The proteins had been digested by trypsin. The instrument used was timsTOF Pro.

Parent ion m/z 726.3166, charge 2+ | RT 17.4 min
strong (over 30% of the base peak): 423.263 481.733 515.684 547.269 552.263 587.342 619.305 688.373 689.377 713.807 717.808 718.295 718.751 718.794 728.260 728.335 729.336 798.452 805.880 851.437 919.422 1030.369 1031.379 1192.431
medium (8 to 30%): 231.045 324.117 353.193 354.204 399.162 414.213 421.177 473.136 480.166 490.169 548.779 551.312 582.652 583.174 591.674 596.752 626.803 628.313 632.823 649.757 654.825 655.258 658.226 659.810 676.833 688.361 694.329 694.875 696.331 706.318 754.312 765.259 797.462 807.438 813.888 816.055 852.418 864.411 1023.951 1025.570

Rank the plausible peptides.
C[Pyro-carbamidomethyl]SQNQYHQYLK
Chance of being right: 0.90

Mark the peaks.
717.808  prec-NH3^2
481.733  y7-NH3^2
547.269  y8^2
688.373  y5
1192.431  b9
423.263  y3
851.437  y6
473.136  b4
654.825  y10^2
551.312  y4
231.045  b2